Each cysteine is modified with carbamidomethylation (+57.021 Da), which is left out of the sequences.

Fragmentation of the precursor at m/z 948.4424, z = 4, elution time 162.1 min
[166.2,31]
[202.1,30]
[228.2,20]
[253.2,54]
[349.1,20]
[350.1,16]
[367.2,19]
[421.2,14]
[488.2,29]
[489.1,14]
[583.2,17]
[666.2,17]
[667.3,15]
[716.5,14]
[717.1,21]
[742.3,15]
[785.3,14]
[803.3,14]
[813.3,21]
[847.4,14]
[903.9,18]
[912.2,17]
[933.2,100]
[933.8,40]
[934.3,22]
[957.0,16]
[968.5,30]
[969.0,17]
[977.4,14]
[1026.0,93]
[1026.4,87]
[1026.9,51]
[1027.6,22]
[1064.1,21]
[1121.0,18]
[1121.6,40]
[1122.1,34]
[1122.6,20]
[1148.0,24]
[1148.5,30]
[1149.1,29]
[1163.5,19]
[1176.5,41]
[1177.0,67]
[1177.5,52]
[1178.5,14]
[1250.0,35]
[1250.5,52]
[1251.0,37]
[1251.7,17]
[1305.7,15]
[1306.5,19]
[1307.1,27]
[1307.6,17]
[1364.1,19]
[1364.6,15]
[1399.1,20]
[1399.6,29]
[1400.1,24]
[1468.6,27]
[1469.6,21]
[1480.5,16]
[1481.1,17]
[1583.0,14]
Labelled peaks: {"166.2": "y1", "253.2": "y2", "367.2": "y3", "488.2": "b5", "716.5": "b7", "1305.7": "b12", "1468.6": "b13", "847.4": "b15++", "1026.4": "b18++", "1148.5": "b20++", "1177.0": "b21++", "1250.5": "b22++", "1307.1": "b23++", "1364.1": "b24++", "1399.6": "b25++", "933.2": "b25+++", "1583.0": "b28++", "349.1": "y3-H2O", "977.4": "y8-NH3", "583.2": "b6-H2O", "803.3": "a8", "813.3": "y7-H2O or b8-H2O", "968.5": "b9 or b17++", "1480.5": "y25++ or b26++", "1469.6": "b13 M+1"}
Best match: STVSILDDHISHYPQLEDPM(ox)GFLNAYM(ox)GFINSF
Match probability: 99%
Mods: oxidation on M20 and oxidation on M27 | Chemical formula: C171H248N40O54S2 | Calculated mass: 3789.7331 Da | Precursor error: +1.9 ppm | Cleavages seen: 16 of 32 | Protein: Mesoderm-specific transcript protein (Mest, Q07646) | Observed mass: 3789.740 Da | Stretches of unproven order: S1-I5, L6-D7, D8-H12, P14-Q15, L16-D18, P19-M20, Y26-G28, F29-I30

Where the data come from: Biological source: Mus musculus. Proteolysis: trypsin. For these measurements the instrument was Orbitrap Fusion Lumos and fragmentation was done by HCD. Fragment masses are of low resolution, good to about 0.5 m/z.